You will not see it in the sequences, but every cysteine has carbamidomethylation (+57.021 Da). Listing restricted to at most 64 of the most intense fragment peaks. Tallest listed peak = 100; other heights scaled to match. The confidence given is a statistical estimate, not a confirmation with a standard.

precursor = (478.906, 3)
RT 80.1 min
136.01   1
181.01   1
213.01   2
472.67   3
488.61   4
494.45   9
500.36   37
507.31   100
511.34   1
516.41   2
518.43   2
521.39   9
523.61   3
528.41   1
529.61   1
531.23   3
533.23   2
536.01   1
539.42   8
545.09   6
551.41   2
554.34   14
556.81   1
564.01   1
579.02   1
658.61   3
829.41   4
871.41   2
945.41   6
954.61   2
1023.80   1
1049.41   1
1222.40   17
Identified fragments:
- 521.39: y4
- 829.41: y7
- 472.67: y8++
- 554.34: y9++
- 1222.40: y10
- 213.01: b2
- 545.09: y9-H2O++
- 136.01: imm. Y
Putative IDs: {"VLDYDGHNIFNK": 0.90}
Intensity explained: 22%; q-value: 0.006; Protein match: Uncharacterized protein (dnm_085790, A0A975BWI1); Location: 72-83; Observed mass: 1433.696 Da; Order not shown by the fragments: V1-L2, G6-N8, I9-K12

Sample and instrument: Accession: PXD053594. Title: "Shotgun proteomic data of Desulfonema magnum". The sample is from Desulfonema magnum str. Montpellier. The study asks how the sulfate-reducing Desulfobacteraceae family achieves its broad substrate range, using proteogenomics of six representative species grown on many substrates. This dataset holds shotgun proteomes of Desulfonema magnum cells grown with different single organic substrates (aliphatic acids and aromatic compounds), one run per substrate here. Sample conditions: material: cells; medium: propionate; extract: whole-cell lysate, in-solution tryptic digest (shotgun). Enzyme: trypsin. Data acquired on Bruker Daltonics amaZon series. MS2 resolution: low (0.5 m/z tolerance).